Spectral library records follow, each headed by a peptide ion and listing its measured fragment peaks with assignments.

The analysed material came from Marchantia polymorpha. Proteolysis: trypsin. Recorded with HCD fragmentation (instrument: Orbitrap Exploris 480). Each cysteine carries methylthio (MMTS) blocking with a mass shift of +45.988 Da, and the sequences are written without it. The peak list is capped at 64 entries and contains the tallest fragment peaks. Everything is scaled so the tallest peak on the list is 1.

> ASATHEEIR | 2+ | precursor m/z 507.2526
129.102	0.13
131.081	0.30 a2
141.066	0.09 b2-H2O
158.092	0.12 y1-NH3
159.076	0.34 b2
173.558	0.06
175.119	0.32 y1
212.103	0.28 b3-H2O
239.113	0.08 int. TH
242.113	0.07 int. SAT-H2O
244.166	0.09
260.122	0.10 int. SAT
288.202	0.60 y2
324.168	0.08
342.176	1.00 y5^2
342.200	0.08
355.187	0.07
379.388	0.07
383.695	0.12 y6-H2O^2
392.700	0.38 y6^2
406.259	0.07
411.545	0.07
417.245	0.26 y3
428.219	0.23 y7^2
440.226	0.14
462.729	0.21 y8-H2O^2
471.735	0.31 y8^2
498.249	0.19 prec-H2O^2
546.287	0.89 y4
559.554	0.08
597.262	0.09 b6
683.346	0.84 y5
696.592	0.07
726.304	0.09 b7
784.394	0.66 y6
855.429	0.32 y7
927.440	0.07
942.461	0.12 y8
Chance of being right: 0.99

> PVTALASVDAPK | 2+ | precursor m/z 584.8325
129.102	0.31 y1-H2O
130.086	0.03 y1-NH3
131.070	0.05
136.075	0.04
143.118	0.04
145.097	0.08 int. TA-CO
147.113	0.09 y1
149.080	0.03
157.133	0.03
169.133	1.00 a2
171.113	0.06
173.092	0.11 int. TA
175.119	0.03
183.113	0.05 int. VT-H2O
197.128	0.37 b2
201.123	0.09 int. VT
204.134	0.03
226.155	0.06 y2-H2O
229.118	0.07
242.186	0.05
244.165	0.28 y2
254.149	0.04
280.165	0.07 b3-H2O
286.175	0.06 int. TAL
294.181	0.03
298.176	0.17 b3
300.118	0.03
315.202	0.15 y3
319.161	0.04
325.187	0.04
329.217	0.04
351.202	0.08 b4-H2O
357.213	0.04 int. TALA
369.213	0.14 b4
373.171	0.04 int. ASVD
390.198	0.03
430.229	0.11 y4
444.247	0.03
454.302	0.03
505.224	0.03
529.298	0.04 y5
535.322	0.09 b6-H2O
593.292	0.04
594.294	0.08
616.330	0.14 y6
640.326	0.03
644.374	0.03
658.340	0.04
664.326	0.03
665.332	0.05
687.366	0.23 y7
711.367	0.04
741.424	0.15
781.371	0.03
800.450	0.19 y8
810.444	0.03
828.456	0.22
871.487	0.17 y9
882.417	0.03
939.465	0.04
941.541	0.08
954.528	0.03 y10-H2O
972.534	0.58 y10
1071.603	0.10 y11
Chance of being right: 0.99

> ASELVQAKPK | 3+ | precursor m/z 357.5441
120.081	0.11
126.055	0.10
129.065	0.09
129.102	1.00 y1-H2O
130.086	0.18 y1-NH3
131.081	0.66 a2
141.066	0.12 b2-H2O
143.118	0.21
147.113	0.43 y1
154.050	0.11
155.081	0.13
157.133	0.09
159.076	0.32 b2
171.076	0.13
171.112	0.11
175.119	0.13
182.092	0.10
185.164	0.41
189.087	0.59
197.128	0.18
199.071	0.16
200.103	0.14
200.139	0.27
213.160	0.16
215.139	0.48
217.081	0.81
226.155	0.16 y2-H2O
227.102	0.09
228.133	0.27
243.133	0.19
244.165	0.84 y2
251.629	0.26
255.108	0.36
258.144	0.22
270.108	0.13 b3-H2O
272.135	0.41
276.155	0.19
277.176	0.12
277.669	0.13 y5-NH3^2
299.171	0.18 int. VQA
310.186	0.22
328.197	0.11 int. QAK
330.166	0.25 int. SEL
335.715	0.12 y6^2
341.218	0.10 int. LVQ
372.261	0.18 y3
385.219	0.29
387.186	0.25
392.257	0.09 y7^2
402.245	0.40
416.261	0.11
443.296	0.33 y4
447.773	0.10 y8-H2O^2
502.250	0.16
545.304	0.31
553.272	0.29
553.346	0.14
554.327	0.40 y5-NH3
559.270	0.16
570.298	0.13
571.355	0.80 y5
616.341	0.62
670.422	0.62 y6
783.505	0.20 y7
Chance of being right: 0.99

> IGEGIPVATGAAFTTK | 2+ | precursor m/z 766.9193
120.081	0.02 imm. F
129.102	0.03 y1-H2O
130.086	0.02 y1-NH3
131.070	0.02
136.076	0.02
143.118	0.12 a2
147.113	0.03 y1
149.081	0.02
154.159	0.02
169.133	0.10 int. PV-CO
171.113	0.11 b2
187.071	0.09 int. GE
197.128	0.06 int. PV
215.139	0.02
239.175	0.07
244.092	0.25 int. GEG
248.161	0.02 y2
254.150	0.02
255.133	0.03
268.166	0.05 int. GIP
272.160	0.03 a3
300.155	0.07 b3
301.151	0.02 int. ATGA
311.171	0.06
312.154	0.03
329.181	0.29 a4
339.166	0.03 b4-H2O
341.218	0.02
349.207	0.04 y3
357.176	0.41 b4
368.217	0.08
369.213	0.04 int. PVAT
372.188	0.02
397.245	0.02
424.255	0.07
425.237	0.05
442.265	0.34 a5
448.220	0.02
452.249	0.03 b5-H2O
470.260	0.04 b5
496.275	0.08 y4
497.272	0.06 int. PVATGA
523.287	0.02 y11-H2O^2
532.292	0.06 y11^2
540.316	0.02
550.297	0.03
567.314	0.06 b6
568.309	0.09
638.348	0.03 y6
687.382	0.02
695.372	0.09 y7
697.362	0.03
715.376	0.07
796.419	0.12 y8
798.416	0.03
816.425	0.04
849.444	0.02 y9-H2O
867.455	0.22 y9
899.460	0.02
966.526	0.06 b11
1019.550	0.02 b12-H2O
1045.566	0.07 y11-H2O
1063.576	1.00 y11
1233.684	0.03 y13
Chance of being right: 0.99